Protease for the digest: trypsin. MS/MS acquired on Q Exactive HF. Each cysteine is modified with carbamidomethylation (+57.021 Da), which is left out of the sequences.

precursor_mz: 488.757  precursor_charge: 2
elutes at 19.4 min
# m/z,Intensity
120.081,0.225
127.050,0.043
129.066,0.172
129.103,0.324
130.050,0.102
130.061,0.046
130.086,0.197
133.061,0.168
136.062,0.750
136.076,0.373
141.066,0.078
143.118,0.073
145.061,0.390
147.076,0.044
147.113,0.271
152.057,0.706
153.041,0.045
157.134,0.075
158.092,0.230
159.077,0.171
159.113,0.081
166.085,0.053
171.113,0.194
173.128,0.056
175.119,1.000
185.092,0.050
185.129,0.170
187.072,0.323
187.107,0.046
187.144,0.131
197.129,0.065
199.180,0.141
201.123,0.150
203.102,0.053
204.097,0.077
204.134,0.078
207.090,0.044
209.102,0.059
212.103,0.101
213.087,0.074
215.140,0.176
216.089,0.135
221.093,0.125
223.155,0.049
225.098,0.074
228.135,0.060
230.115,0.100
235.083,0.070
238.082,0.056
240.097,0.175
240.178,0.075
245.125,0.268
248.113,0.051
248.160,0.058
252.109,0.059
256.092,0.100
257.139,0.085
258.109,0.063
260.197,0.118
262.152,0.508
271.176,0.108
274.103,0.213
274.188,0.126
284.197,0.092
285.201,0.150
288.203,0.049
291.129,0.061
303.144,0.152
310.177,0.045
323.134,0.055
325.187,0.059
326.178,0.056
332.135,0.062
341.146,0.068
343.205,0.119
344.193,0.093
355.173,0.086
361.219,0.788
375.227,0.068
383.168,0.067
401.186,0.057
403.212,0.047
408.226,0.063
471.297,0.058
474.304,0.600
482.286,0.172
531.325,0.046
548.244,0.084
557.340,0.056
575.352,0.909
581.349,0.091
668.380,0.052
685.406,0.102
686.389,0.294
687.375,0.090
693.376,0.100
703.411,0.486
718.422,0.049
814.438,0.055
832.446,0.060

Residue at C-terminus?
Arginine (R)

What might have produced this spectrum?
SGEQTIVSR
Estimated probability: 0.99

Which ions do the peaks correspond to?
- y1 +R, 175.119
- y2 +S, 262.152
- y3 +V, 361.219
- y4 +I, 474.304
- y5 +T, 575.352
- y6 +Q, 703.411
- y7 +E, 832.446
- b2 +SG, 145.061
- b3 +E, 274.103
- y1-NH3, 158.092
- y2-NH3, 245.125
- y3-H2O, 343.205
- y3-NH3, 344.193
- y5-H2O, 557.340
- y6-H2O, 685.406
- y6-NH3, 686.389
- y7-H2O, 814.438
- b2-H2O, 127.050
- b3-H2O, 256.092

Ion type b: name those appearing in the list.
b2 and b3.

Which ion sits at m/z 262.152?
The peak at m/z 262.152 is y2: the last 2 residues (SR), charge 1+.

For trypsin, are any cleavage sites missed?
Missed sites: 0.